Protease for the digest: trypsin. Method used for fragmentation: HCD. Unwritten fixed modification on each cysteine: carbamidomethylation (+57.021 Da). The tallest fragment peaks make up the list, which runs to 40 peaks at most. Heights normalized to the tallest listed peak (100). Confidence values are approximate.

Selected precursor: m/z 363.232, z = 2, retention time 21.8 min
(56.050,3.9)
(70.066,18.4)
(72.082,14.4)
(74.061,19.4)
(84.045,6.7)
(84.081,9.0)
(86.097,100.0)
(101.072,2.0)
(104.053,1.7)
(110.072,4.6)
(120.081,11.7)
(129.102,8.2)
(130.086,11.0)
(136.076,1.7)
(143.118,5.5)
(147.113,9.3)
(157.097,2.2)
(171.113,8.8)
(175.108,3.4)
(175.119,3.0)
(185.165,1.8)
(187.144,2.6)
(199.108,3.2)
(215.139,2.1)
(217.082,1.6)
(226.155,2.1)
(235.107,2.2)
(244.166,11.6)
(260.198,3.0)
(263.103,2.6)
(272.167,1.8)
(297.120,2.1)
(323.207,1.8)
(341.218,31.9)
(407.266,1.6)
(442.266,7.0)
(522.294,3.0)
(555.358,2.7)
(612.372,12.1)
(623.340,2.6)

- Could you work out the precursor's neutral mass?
  It comes to 724.449 Da, via (m/z − 1.00728) × 2.

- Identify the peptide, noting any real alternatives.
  {"LGITPPK": "99%"}

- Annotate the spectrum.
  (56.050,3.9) [?]
(70.066,18.4) [immonium P]
(72.082,14.4) [?]
(74.061,19.4) [immonium T]
(84.045,6.7) [?]
(84.081,9.0) [immonium K-17]
(86.097,100.0) [immonium L/I]
(101.072,2.0) [?]
(104.053,1.7) [?]
(110.072,4.6) [?]
(120.081,11.7) [?]
(129.102,8.2) [y1-18]
(130.086,11.0) [y1-17]
(136.076,1.7) [?]
(143.118,5.5) [a2]
(147.113,9.3) [y1]
(157.097,2.2) [?]
(171.113,8.8) [b2]
(175.108,3.4) [?]
(175.119,3.0) [?]
(185.165,1.8) [?]
(187.144,2.6) [int IT-28]
(199.108,3.2) [int TP]
(215.139,2.1) [int IT]
(217.082,1.6) [?]
(226.155,2.1) [y2-18]
(235.107,2.2) [?]
(244.166,11.6) [y2]
(260.198,3.0) [?]
(263.103,2.6) [?]
(272.167,1.8) [?]
(297.120,2.1) [?]
(323.207,1.8) [y3-18]
(341.218,31.9) [y3]
(407.266,1.6) [?]
(442.266,7.0) [y4]
(522.294,3.0) [?]
(555.358,2.7) [?]
(612.372,12.1) [y6]
(623.340,2.6) [?]

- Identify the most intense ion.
  m/z 86.097 corresponds to immonium L/I, i.e. the immonium ion of leucine or isoleucine.